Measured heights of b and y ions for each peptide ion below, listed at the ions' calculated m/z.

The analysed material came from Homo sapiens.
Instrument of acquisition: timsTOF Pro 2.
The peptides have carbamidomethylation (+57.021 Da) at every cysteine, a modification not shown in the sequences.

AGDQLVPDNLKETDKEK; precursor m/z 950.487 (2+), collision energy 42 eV
{244.093, 43} (b3)
{372.151, 50} (b4)
{485.235, 46} (b5)
{584.304, 100} (b6)
{749.368, 68} (y6)
{877.463, 47} (y7)
{1316.669, 32} (y11)

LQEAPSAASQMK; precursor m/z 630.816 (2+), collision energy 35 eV
{242.150, 46} (b2)
{278.153, 13} (y2)
{371.193, 28} (b3)
{406.212, 56} (y3)
{442.230, 29} (b4)
{493.244, 82} (y4)
{564.281, 47} (y5)
{635.318, 35} (y6)
{722.350, 29} (y7)
{819.403, 100} (y8)
{890.440, 35} (y9)
{1019.483, 46} (y10)
{1114.520, 38} (b11)

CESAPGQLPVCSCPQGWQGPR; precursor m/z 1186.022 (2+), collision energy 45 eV
{290.081, 80} (b2)
{457.252, 70} (y4)
{828.411, 40} (y7)
{843.367, 63} (b8)
{925.464, 33} (y8)
{1085.495, 68} (y9)
{1172.527, 47} (y10)
{1332.557, 100} (y11)